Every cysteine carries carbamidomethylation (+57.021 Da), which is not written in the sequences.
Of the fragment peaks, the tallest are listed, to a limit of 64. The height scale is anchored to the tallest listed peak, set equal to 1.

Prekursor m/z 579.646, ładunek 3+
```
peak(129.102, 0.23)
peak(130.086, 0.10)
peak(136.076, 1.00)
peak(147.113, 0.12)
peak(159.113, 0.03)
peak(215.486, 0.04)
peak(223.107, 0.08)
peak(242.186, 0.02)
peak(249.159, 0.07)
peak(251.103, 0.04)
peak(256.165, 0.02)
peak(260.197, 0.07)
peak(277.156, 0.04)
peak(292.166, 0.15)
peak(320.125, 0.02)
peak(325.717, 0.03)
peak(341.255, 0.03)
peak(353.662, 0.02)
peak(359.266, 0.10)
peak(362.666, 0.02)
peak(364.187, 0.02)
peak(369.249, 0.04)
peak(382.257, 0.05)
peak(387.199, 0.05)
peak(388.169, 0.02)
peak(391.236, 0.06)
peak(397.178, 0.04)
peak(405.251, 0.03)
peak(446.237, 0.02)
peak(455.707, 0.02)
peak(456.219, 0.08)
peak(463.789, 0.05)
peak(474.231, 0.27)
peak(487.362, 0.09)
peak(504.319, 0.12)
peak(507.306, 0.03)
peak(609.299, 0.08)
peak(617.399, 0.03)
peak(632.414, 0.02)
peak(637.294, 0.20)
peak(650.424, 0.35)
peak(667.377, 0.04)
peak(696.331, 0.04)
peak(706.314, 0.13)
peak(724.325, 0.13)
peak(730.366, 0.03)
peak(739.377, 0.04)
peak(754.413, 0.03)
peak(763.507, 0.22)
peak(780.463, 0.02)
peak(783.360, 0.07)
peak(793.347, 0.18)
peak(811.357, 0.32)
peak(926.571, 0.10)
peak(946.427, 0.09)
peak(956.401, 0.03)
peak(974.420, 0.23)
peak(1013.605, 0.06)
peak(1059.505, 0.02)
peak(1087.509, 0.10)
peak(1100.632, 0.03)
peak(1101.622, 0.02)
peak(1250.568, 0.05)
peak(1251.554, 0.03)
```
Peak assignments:
147.113  y1
260.197  y2
359.266  y3
487.362  y4
650.424  y5
325.717  y5++
763.507  y6
382.257  y6++
926.571  y7
463.789  y7++
1013.605  y8
507.306  y8++
1100.632  y9
387.199  b3
474.231  b4
637.294  b5
724.325  b6
362.666  b6++
811.357  b7
974.420  b8
1087.509  b9
1250.568  b10
739.377  b12++
129.102  y1-H2O
130.086  y1-NH3
242.186  y2-H2O
341.255  y3-H2O
456.219  b4-H2O
706.314  b6-H2O
353.662  b6-H2O++
793.347  b7-H2O
397.178  b7-H2O++
730.366  b12-H2O++
446.237  a4
609.299  a5
696.331  a6
783.360  a7
946.427  a8
1059.505  a9
223.107  internal-SY-CO
249.159  internal-YI-CO
251.103  internal-SY
277.156  internal-YI
292.166  internal-YK
364.187  internal-SYI
391.236  internal-YKV
405.251  internal-IYK
504.319  internal-IYKV
136.076  imm Y
Putative peptide: RTESYSSYIYKVLK
Certainty: near certain, 99%
Runners-up: n/a
Modified residues: none; Intensity explained: 93%; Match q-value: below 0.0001; Neutral mass: 1735.916 Da; Residues the ladder does not order: R1-E3

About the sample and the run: Material from Ectocarpus siliculosus was analysed. Recorded for this sample: strain: Ec32; material: histones from isolated nuclei; extract: acid-extracted histones, SDS-PAGE gel band, protease digest. Enzyme: trypsin. Spectra were acquired by HCD fragmentation; the instrument was Q Exactive HF-X.